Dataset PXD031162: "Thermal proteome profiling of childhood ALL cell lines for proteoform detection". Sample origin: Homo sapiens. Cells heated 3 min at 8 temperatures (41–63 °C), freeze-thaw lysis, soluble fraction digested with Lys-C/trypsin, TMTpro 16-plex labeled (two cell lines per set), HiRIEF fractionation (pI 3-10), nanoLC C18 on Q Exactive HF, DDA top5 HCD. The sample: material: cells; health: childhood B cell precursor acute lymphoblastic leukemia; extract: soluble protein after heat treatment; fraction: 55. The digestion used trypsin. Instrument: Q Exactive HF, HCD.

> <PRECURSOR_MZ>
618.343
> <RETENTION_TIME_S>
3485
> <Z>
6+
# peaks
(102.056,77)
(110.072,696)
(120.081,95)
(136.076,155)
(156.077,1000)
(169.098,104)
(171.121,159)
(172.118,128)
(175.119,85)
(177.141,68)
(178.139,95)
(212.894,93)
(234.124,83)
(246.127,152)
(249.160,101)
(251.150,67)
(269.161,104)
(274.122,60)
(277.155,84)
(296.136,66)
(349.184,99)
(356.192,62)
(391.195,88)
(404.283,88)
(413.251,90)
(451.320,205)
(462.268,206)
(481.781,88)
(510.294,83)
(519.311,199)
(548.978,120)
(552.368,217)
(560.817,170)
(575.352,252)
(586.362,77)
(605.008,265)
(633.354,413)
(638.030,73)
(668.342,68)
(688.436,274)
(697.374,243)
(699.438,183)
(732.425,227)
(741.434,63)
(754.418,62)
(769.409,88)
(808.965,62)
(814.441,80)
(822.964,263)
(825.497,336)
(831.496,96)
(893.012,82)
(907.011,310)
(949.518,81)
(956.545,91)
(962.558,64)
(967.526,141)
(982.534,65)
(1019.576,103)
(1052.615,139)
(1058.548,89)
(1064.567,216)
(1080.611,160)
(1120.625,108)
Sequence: (+304.21)-VDNVVLHRPFYPAVEGTLC(+57.02)LTGHHLILSSR
Match probability: 99%
Bond coverage: 20 of 29; Source protein: Myotubularin-related protein 9 (MTMR9, Q96QG7); Position in protein: 12-41; Protein's organism: Homo sapiens; Neutral mass: 3704.014 Da
Assigned peaks: 102.06 -> E immonium, 110.07 -> H immonium, 120.08 -> F immonium, 136.08 -> Y immonium, 169.10 -> internal PA, 175.12 -> y1, 246.13 -> internal LC(+57.02)-CO, 251.15 -> internal LH, 274.12 -> internal LC(+57.02), 296.14 -> internal TGH, 349.18 -> y3, 404.28 -> b1, 413.25 -> y7++, 462.27 -> y4, 481.78 -> y8++, 510.29 -> y9++, 519.31 -> b2, 548.98 -> b11+++, 560.82 -> y10++, 575.35 -> y5, 605.01 -> b13+++, 633.35 -> b3, 638.03 -> b14+++, 688.44 -> y6, 697.37 -> y12++, 732.43 -> b4, 741.43 -> b10++, 822.96 -> b11++, 825.50 -> y7, 831.50 -> b5, 907.01 -> b13++, 956.55 -> b14++, 962.56 -> y8, 982.53 -> y18++, 1019.58 -> y9, 1120.63 -> y10